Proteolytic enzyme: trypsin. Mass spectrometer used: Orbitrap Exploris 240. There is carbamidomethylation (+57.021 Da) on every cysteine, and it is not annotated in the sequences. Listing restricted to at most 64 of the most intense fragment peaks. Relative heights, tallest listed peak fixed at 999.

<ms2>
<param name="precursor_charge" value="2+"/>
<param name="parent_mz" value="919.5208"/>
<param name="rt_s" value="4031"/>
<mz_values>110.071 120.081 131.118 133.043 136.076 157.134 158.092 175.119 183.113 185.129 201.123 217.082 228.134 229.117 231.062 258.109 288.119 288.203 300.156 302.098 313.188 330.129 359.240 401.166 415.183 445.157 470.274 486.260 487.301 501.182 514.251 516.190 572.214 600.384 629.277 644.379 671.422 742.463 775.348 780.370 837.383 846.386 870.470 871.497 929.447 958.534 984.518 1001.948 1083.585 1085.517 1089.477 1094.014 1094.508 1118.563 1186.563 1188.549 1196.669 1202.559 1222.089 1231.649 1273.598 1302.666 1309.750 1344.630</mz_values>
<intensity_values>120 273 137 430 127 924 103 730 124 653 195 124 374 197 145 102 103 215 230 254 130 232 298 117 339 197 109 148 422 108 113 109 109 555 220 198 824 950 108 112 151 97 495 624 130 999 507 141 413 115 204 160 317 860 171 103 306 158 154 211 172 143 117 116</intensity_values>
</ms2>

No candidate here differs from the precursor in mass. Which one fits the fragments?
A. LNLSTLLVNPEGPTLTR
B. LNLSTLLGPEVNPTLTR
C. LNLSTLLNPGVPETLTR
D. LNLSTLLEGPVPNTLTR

Which one? A, LNLSTLLVNPEGPTLTR.

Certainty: 99%
Identified fragments: 175.119 -> y1, 984.518 -> y9, 870.470 -> y8, 1083.585 -> y10, 228.134 -> b2, 1196.669 -> y11, 644.379 -> y6, 1309.750 -> y12, 158.092 -> y1-NH3
Probable second peptide in the scan: LADDVDLEQVANETHGHVGADLAALCSEAALQAIR [z=4] - 185.129 -> b2, 288.203 -> y2, 300.156 -> b3, 359.240 -> y3, 415.183 -> b4, 487.301 -> y4, 514.251 -> b5, 600.384 -> y5, 629.277 -> b6, 671.422 -> y6, 742.463 -> y7, 871.497 -> y8, 958.534 -> y9, 1118.563 -> y10, 1231.649 -> y11